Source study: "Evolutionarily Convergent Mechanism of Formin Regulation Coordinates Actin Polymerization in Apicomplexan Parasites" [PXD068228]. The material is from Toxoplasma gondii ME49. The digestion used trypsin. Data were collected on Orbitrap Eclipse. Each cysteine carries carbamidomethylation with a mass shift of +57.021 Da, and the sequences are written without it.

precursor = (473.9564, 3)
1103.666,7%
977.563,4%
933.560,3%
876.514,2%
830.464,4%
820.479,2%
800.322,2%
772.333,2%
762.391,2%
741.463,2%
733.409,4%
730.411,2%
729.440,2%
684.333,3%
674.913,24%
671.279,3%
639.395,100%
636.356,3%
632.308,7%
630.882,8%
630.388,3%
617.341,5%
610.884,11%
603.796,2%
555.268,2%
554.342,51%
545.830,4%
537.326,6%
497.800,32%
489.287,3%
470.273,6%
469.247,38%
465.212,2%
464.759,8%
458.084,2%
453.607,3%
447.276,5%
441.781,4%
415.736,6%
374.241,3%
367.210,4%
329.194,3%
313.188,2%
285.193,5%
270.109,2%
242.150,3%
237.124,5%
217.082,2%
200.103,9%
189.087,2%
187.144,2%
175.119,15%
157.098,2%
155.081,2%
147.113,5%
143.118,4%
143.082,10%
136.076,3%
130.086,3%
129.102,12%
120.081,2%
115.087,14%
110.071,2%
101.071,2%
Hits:
1. AAGLITSLRPHKR	99%
Mods: none
Calculated mass: 1418.8470 Da
Error: +0.2 ppm
Backbone bonds with an ion: 8 of 12
Source protein: Myb family DNA-binding domain-containing protein (TGME49_275480, S8GDA5)
Position in protein: 216-228
Species: Toxoplasma gondii
Precursor neutral mass: 1418.847 Da
Residues the ladder does not order: S7-R9, P10-K12
Ion assignments:
110.07  imm(H)
115.09  a2
143.08  b2
175.12  y1
189.09  internal TS
200.10  b3
242.15  internal AGL
285.19  a4
313.19  b4
447.28  y7++
489.29  y8-NH3++
497.80  y8++
537.33  y4
545.83  y9-NH3++
554.34  y9++
610.88  y10++
630.39  y11-H2O++
630.88  y11-NH3++
639.40  y11++
674.91  y12++
876.51  y7-NH3
977.56  y8-NH3